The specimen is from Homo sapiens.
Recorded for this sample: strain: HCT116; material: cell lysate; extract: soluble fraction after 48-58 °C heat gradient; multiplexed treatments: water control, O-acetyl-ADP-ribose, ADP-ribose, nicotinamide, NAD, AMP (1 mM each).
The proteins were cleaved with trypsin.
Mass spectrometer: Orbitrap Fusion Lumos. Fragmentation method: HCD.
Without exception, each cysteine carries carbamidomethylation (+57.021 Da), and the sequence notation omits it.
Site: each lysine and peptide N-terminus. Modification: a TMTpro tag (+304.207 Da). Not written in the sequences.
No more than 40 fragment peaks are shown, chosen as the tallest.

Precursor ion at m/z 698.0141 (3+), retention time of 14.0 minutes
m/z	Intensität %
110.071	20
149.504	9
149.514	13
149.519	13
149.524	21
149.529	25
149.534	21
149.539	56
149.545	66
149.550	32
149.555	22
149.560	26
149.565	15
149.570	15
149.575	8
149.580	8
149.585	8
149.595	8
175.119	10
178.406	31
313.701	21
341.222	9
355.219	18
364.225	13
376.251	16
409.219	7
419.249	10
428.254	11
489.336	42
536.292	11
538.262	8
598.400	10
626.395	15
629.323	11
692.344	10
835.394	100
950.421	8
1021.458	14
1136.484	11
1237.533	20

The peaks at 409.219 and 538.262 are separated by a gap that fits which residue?
Delta = 129.043; match: glutamate (E) (residue mass 129.043).

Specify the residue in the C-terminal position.
Arginine, symbol R.

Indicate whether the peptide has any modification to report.
No, nothing to report.

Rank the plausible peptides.
ALHTQTDADPAEEYAR
Probability: 0.99
Also possible: none close

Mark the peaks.
110.071,H immonium
175.119,y1
313.701,b3 2+
355.219,b4-H2O 2+
364.225,b4 2+
376.251,b1
409.219,y3
419.249,b5-H2O 2+
428.254,b5 2+
489.336,b2
536.292,b7 2+
538.262,y4
598.400,a3
626.395,b3
629.323,b9 2+
692.344,precursor-NH3 3+
835.394,y7
950.421,y8
1021.458,y9
1136.484,y10
1237.533,y11

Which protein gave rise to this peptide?
Thimet oligopeptidase (THOP1, P52888), residues 563 to 578.

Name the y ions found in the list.
y1, y3, y4, y7, y8, y9, y10 and y11.

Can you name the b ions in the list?
b1, b2, b3, b4, b5, b7 and b9.